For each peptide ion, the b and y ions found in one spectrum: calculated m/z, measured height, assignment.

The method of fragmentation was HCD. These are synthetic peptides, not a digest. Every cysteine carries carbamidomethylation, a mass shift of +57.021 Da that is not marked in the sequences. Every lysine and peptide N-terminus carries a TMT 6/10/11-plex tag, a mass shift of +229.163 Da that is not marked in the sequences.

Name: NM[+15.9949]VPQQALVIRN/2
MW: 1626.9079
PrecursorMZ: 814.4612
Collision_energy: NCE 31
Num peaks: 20
289.162 50 y2
344.213 200 b1
402.246 40 y3
491.249 200 b2
501.314 50 y4
519.806 20 y9++
590.317 390 b3
614.398 30 y5
685.436 60 y6
748.434 220 b11++
813.494 50 y7
941.553 50 y8
943.487 40 b6
1014.524 70 b7
1038.605 999 y9
1127.608 80 b8
1137.674 130 y10
1226.677 70 b9
1284.709 40 y11
1339.760 30 b10

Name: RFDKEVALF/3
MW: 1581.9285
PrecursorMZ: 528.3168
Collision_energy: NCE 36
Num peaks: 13
166.086 380 y1
193.639 50 b1++
279.170 110 y2
324.687 320 b3++
386.271 40 b1
503.316 40 b4++
525.805 40 y7++
567.837 589 b5++
617.371 829 b6++
648.367 160 b3
652.890 999 b7++
709.432 190 b8++
935.576 60 y6

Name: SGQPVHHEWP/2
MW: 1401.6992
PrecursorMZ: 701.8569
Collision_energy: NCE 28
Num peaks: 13
116.071 20 y1
302.150 40 y2
418.235 50 b6++
486.764 150 b7++
502.282 50 b3
551.286 959 b8++
568.251 60 y4
644.325 999 b9++
698.403 80 b5
705.310 20 y5
835.462 160 b6
972.521 30 b7
1101.564 50 b8

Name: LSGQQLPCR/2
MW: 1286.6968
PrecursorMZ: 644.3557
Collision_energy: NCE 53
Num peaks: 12
175.119 999 y1
335.150 100 y2
343.254 809 b1
430.286 599 b2
432.202 400 y3
487.308 709 b3
545.286 70 y4
615.366 589 b4
673.345 10 y5
743.425 120 b5
858.425 20 y7
945.457 20 y8

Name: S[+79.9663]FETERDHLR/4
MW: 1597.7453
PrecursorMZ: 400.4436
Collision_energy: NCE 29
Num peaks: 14
175.119 260 y1
213.135 50 y3++
232.802 30 y5+++
288.203 130 y2
309.498 100 y7+++
348.699 100 y5++
397.169 80 b1
413.220 240 y6++
425.262 180 y3
463.744 999 y7++
528.265 130 y8++
540.289 30 y4
544.237 20 b2
673.280 20 b3

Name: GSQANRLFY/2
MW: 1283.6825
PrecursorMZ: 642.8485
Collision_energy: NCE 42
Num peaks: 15
182.081 120 y1
287.192 170 b1
329.150 170 y2
374.224 360 b2
422.235 490 b6++
478.777 60 b7++
502.282 999 b3
552.312 50 b8++
573.319 749 b4
598.335 80 y4
687.362 490 b5
712.378 60 y5
783.415 120 y6
843.463 20 b6
998.505 50 y8

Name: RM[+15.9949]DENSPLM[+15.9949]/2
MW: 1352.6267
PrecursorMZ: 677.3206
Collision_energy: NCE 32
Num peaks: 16
166.053 731 y1
279.137 185 y2
376.190 865 y3
386.271 62 b1
389.192 72 b4++
446.213 216 b5++
463.222 216 y4
489.729 525 b6++
538.256 402 b7++
594.798 999 b8++
648.334 391 b3
706.308 72 y6
777.376 72 b4
891.419 155 b5
978.451 463 b6
1188.588 216 b8